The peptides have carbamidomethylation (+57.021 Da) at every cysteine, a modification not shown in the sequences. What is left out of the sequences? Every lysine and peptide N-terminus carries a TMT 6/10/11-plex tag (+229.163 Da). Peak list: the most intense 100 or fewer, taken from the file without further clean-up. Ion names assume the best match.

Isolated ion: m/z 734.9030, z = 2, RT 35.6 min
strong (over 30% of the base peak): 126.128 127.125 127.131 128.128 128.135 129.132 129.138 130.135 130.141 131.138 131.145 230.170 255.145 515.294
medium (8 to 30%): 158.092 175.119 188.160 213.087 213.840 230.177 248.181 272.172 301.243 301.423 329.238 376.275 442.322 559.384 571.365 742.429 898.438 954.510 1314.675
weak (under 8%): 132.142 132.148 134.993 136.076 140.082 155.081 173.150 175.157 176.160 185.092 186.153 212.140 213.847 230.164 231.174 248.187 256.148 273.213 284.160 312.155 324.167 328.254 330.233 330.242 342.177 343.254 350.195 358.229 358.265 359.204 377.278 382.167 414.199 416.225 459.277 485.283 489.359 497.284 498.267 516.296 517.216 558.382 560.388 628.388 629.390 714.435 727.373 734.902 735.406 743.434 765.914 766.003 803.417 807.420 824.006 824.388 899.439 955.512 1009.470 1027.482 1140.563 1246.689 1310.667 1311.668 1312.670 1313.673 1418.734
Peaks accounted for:
* 175.12 = y1 +R
* 272.17 = y2 +P
* 359.20 = y3 +S
* 416.23 = y4 +G
* 515.29 = y5 +V
* 727.37 = y7 +PD
* 898.44 = y9 +GN
* 1027.48 = y10 +E
* 1140.56 = y11 +L
* 329.24 = b1 +V
* 442.32 = b2 +L
* 571.37 = b3 +E
* 628.39 = b4 +G
* 742.43 = b5 +N
* 954.51 = b7 +PD
* 158.09 = y1-NH3
* 255.15 = y2-NH3
* 342.18 = y3-NH3
* 497.28 = y5-H2O
* 498.27 = y5-NH3
* 824.39 = y8-NH3
* 1009.47 = y10-H2O
* 301.24 = a1
* 714.44 = a5
* 734.90 = precursor²⁺
* 185.09 = internal SP
* 213.09 = internal PD
* 312.16 = internal PDV
* 414.20 = internal LEGN
* 230.17 = whole tag
* 126.13 = tag reporter
* 127.13 = tag reporter
* 127.13 = tag reporter
* 128.13 = tag reporter
* 128.14 = tag reporter
* 129.13 = tag reporter
* 129.14 = tag reporter
* 130.14 = tag reporter
* 130.14 = tag reporter
* 131.14 = tag reporter
* 131.15 = tag reporter
* 132.14 = tag reporter 13C
* 132.15 = tag reporter 13C
* 231.17 = whole tag 13C
* 256.15 = y2-NH3 13C
* 330.24 = b1 13C
* 516.30 = y5 13C
* 629.39 = b4 13C
* 735.41 = precursor²⁺ 13C
* 743.43 = b5 13C
* 899.44 = y9 13C
* 955.51 = b7 13C
Peptide: VLEGNPDVGSPR (high)
Mods: only the fixed ones
Molecular formula: C60[13C]4H106N17[15N]O21
Theoretical neutral mass: 1467.7884 Da
Precursor error: +2.0 ppm
Matched intensity: 82%
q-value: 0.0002
Source protein: E3 ubiquitin-protein ligase pellino homolog 3 (Peli3, Q8BXR6)
Neutral mass: 1467.791 Da

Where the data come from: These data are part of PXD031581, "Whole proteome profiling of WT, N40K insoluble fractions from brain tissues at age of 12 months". Sample from Mus musculus. Sample details: run type: fraction series; material: hippocampus; time: 12 months of age; extract: RIPA-insoluble fraction (8 M urea, 2% SDS); tmt mix: wild type and N40K transgenic; fraction: 33. Proteins were cut into peptides with trypsin. MS2 spectra: HCD, acquired on Q Exactive HF.